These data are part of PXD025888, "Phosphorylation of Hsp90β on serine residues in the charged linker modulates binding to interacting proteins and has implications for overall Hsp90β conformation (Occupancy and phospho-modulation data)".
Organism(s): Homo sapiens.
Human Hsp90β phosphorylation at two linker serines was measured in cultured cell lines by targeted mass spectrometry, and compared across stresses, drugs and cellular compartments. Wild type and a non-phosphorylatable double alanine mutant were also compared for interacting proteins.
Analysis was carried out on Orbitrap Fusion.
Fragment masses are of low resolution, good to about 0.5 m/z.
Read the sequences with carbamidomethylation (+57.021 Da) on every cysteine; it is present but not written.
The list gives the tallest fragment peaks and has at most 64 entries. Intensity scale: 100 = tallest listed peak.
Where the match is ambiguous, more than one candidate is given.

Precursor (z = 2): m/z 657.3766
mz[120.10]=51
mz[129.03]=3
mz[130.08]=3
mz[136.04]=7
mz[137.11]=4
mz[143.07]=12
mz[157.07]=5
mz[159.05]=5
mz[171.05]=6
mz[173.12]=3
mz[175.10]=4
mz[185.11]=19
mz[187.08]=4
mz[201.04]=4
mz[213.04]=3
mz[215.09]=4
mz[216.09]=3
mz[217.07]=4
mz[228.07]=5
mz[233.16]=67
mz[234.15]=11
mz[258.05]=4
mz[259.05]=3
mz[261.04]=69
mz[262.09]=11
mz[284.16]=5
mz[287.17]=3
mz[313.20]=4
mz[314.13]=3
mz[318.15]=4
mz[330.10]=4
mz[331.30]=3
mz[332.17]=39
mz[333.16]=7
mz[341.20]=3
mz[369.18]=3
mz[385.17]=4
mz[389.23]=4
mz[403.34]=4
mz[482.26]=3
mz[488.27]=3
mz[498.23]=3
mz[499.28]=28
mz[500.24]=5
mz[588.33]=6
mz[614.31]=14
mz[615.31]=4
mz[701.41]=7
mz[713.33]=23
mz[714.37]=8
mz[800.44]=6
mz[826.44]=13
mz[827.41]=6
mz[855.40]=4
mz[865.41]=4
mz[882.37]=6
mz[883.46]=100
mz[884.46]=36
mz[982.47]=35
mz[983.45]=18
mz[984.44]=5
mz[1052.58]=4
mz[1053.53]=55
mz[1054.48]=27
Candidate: FLAVGLVDNTVR[Label:13C(6)15N(4)]
Chance of being right: 99%
Molecular formula: C53[13C]6H98N12[15N]4O17 | Precursor error: +0.6 ppm | Explained intensity: 71% | Protein: Splicing factor 3B subunit 3 (SF3B3, Q15393)
Annotation: y1 185.11, y2 284.16, y3 385.17, y4 499.28, y5 614.31, y6 713.33, y7 826.44, y8 883.46, y9 982.47, y10 1053.53, b2 261.04, b3 332.17, b5 488.27, y4-NH3 482.26, y8-H2O 865.41, a2 233.16, a4 403.34, y4 M+1 500.24, y5 M+1 615.31, y6 M+1 714.37, y7 M+1 827.41, y8 M+1 884.46, y9 M+1 983.45, y10 M+1 1054.48